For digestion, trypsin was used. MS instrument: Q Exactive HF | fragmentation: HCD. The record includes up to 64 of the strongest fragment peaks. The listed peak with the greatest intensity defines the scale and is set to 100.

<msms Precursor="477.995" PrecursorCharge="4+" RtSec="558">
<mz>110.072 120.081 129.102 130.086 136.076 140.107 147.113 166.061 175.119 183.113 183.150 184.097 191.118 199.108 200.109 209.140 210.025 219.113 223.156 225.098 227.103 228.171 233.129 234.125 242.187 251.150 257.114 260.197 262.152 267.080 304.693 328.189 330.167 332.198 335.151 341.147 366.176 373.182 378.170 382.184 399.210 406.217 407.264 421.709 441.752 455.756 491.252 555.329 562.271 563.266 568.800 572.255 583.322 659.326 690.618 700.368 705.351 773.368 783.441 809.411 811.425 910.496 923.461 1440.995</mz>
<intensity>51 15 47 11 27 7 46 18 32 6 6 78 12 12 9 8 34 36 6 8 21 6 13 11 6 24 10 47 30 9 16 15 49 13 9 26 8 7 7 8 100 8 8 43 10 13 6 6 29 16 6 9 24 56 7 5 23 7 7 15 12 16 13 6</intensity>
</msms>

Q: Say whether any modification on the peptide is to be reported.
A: Yes; succinylation on K2.

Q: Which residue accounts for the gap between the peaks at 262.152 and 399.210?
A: The residue matching the gap of 137.058 is histidine (H), residue mass 137.059.

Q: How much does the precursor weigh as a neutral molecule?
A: The neutral mass is 1907.951 Da, from (m/z − 1.00728) × 4.

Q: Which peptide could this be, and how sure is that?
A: VK[Succinyl]TDRPLPENPYHSR
ID confidence: secure, 99%

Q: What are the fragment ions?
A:
m/z 399.210: y3
m/z 659.326: y5
m/z 110.072: H immonium
m/z 330.167: y5(2+)
m/z 175.119: y1
m/z 262.152: y2
m/z 562.271: y4
m/z 136.076: Y immonium
m/z 341.147: int PEN
m/z 910.496: b7
m/z 328.189: b2
m/z 455.756: b7(2+)
m/z 234.125: b5(3+)
m/z 200.109: y3(2+)
m/z 382.184: y3-NH3
m/z 773.368: y6
m/z 373.182: int TDR
m/z 568.800: b9(2+)
m/z 700.368: b5

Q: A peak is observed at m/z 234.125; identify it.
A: The peak at m/z 234.125 comes from b5(3+), that is, the first 5 residues (VKTDR), charge 3+.

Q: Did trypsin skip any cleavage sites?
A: The peptide contains none.

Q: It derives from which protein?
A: NADH dehydrogenase [ubiquinone] 1 alpha subcomplex subunit 8 (Ndufa8, Q9DCJ5), residues 131 to 145.

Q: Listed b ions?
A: b2, b5, b7 and b9.